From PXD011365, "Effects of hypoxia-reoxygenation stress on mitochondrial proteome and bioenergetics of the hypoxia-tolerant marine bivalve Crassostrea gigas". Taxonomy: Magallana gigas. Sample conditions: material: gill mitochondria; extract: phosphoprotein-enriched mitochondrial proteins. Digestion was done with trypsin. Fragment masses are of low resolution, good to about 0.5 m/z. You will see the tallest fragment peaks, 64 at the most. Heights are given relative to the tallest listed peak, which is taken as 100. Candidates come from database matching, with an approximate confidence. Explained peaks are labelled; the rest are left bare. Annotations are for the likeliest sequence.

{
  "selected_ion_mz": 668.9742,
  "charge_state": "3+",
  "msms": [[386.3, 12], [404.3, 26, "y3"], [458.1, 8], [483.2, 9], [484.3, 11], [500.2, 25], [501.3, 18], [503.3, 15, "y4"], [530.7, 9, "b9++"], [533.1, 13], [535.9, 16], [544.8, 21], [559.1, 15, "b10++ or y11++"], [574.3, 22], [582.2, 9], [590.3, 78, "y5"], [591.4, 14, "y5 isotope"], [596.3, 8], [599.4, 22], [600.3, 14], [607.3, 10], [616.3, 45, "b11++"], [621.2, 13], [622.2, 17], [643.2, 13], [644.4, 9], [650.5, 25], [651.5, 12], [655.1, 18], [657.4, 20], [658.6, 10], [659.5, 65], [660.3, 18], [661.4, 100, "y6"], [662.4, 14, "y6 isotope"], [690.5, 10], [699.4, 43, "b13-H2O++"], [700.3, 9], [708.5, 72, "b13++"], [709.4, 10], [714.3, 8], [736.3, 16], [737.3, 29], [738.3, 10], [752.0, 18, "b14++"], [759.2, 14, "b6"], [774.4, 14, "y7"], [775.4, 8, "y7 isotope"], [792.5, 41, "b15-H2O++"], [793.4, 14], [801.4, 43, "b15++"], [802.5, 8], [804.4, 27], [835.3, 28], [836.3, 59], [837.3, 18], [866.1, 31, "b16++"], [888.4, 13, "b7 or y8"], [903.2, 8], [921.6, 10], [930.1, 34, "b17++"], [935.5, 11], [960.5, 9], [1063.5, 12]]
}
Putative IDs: {"RDEQTEEDGGNLASVEQK": "almost certain, 99%"}
Intensity explained: 47%
Bonds covered: 9 of 17
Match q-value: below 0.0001
Observed mass: 2003.901 Da
Order not shown by the fragments: R1-E6, E7-G9, G10-N11